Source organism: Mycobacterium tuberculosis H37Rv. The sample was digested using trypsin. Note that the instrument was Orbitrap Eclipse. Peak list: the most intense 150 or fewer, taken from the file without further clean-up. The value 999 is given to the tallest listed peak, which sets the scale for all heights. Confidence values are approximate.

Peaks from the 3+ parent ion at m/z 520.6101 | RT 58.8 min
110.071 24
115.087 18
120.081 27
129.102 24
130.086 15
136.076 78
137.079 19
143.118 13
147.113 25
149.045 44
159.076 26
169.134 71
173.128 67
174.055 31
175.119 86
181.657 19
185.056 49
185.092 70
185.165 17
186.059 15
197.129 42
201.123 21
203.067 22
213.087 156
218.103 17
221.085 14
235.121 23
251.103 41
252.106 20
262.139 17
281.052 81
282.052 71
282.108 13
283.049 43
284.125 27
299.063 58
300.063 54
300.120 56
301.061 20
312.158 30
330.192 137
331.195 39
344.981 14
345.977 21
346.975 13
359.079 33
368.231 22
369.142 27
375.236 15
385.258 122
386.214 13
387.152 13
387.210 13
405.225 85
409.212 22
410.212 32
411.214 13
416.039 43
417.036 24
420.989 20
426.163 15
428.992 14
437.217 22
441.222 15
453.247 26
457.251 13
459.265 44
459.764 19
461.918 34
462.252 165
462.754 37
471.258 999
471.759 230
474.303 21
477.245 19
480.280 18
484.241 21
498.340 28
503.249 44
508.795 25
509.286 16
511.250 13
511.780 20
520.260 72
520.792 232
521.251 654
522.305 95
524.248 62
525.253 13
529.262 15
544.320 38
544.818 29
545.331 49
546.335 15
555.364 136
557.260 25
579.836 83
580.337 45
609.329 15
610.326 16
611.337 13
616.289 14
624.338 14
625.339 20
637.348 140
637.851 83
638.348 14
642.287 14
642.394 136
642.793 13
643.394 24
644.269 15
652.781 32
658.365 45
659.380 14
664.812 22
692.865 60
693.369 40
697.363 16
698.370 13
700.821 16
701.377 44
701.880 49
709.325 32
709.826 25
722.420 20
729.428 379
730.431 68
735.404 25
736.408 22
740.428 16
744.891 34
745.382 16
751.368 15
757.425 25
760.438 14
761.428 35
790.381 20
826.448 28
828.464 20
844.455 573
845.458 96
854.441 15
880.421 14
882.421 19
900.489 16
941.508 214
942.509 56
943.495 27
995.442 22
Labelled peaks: [(175.119, "y1+"), (459.265, "y8++"), (508.795, "y9++"), (544.320, "y10++"), (579.836, "y11++"), (637.348, "y12++"), (701.377, "y13++"), (744.891, "y14++"), (159.076, "b2+"), (757.425, "y6-H2O+"), (828.464, "y7-H2O+"), (900.489, "y8-NH3+"), (692.865, "y13-NH3++"), (459.764, "y8++ isotope"), (544.818, "y10++ isotope"), (580.337, "y11++ isotope"), (637.851, "y12++ isotope"), (638.348, "y12++ 2nd isotope"), (693.369, "y13-NH3++ isotope"), (701.880, "y13++ isotope")]
Peptide matches:
1) ASQDAAVAALTETRR, 0.90
PTMs: none
Formula: C63H110N22O24
Bonds covered: 8 of 14
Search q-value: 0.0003
Probable co-eluting peptide: VPDSSGLPLR, 2+, precursor 520.79. Ions: b2+ 197.129, b3+ 312.158, y3+ 385.258, y4+ 498.340, y5+ 555.364, y6+ 642.394, y7+ 729.428, y8+ 844.455, y9+ 941.508